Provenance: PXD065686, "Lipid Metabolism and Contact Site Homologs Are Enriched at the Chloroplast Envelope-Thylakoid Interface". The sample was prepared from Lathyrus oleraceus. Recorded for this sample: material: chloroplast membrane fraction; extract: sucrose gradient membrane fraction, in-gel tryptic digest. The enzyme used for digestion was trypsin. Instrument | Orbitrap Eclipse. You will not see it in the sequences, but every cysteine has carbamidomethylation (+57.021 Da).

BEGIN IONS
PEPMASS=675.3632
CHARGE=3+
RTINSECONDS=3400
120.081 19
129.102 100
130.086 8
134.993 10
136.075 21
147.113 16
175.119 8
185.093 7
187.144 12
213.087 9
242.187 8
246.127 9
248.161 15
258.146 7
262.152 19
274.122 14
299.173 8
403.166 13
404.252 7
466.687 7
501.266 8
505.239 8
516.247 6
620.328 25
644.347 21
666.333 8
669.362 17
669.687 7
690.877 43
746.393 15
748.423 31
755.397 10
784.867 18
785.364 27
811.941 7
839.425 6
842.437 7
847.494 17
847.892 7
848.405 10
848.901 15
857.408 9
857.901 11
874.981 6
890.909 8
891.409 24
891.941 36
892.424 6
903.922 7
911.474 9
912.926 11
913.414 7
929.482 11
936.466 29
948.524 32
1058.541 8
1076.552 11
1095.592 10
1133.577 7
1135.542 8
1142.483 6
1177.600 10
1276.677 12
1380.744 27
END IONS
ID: KLCLEPTSFTVKSEGVTK
Certainty: 0.99
Calculated monoisotopic mass: 2023.0660 Da
Error: +0.9 ppm
Residues the ladder does not order: K1-L2, P6-T7
What each peak is:
y1 147.11
y2 248.16
y4 404.25
y6 620.33
y7 748.42
y8 847.49
y10 1095.59
y13 1380.74
y13++ 690.88
y14++ 755.40
y15++ 811.94
y16++ 891.94
b2 242.19
b5 644.35
b7 842.44
b8 929.48
b9 1076.55
b10 1177.60
b11 1276.68
b13++ 746.39
b15++ 839.43
y1-H2O 129.10
y1-NH3 130.09
y5-H2O++ 258.15
b8-H2O 911.47
b9-H2O 1058.54
prec-H2O+++ 669.36
prec-NH3+++ 669.69
int(LC-CO) 246.13
int(LC) 274.12
int(CLE) 403.17
imm. F 120.08